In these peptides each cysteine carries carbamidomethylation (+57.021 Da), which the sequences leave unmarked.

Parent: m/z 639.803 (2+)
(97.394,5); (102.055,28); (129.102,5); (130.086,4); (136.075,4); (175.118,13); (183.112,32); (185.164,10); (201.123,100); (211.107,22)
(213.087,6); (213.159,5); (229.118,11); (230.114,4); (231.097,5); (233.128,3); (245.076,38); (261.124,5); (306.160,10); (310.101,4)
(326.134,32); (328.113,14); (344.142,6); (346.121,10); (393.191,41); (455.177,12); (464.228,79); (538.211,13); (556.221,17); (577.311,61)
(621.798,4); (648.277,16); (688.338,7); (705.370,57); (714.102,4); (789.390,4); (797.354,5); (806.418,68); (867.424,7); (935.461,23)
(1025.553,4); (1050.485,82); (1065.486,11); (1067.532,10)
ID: EVDETQIASMR
P(correct): 0.99
Mods: none; Chemical formula: C51H87N15O21S; Calculated mass: 1277.5922 Da; Bond coverage: 9 of 10; Species: Nezara viridula; Measured neutral mass: 1277.591 Da
Peak assignments:
102.055,a(1)+
175.118,y(1)+
201.123,a(2)+
211.107,b(2)-H2O+
213.087,ET-H2O internal
229.118,b(2)+
230.114,TQ internal
231.097,ET internal
245.076,DE internal
306.160,y(2)+
326.134,b(3)-H2O+
328.113,DET-H2O internal
344.142,b(3)+
346.121,DET internal
393.191,y(3)+
455.177,b(4)-H2O+
464.228,y(4)+
556.221,b(5)-H2O+
577.311,y(5)+
688.338,y(6)-NH3+
705.370,y(6)+
789.390,y(7)-NH3+
806.418,y(7)+
935.461,y(8)+
1050.485,y(9)+

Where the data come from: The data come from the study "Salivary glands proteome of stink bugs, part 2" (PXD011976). In terms of species, the sample is from Nezara viridula. The sample: material: salivary glands; sex and stage: mature female; extract: soluble protein extract, trypsin digest. The protein sample was treated with trypsin for digestion. Acquisition was done on Q Exactive Plus.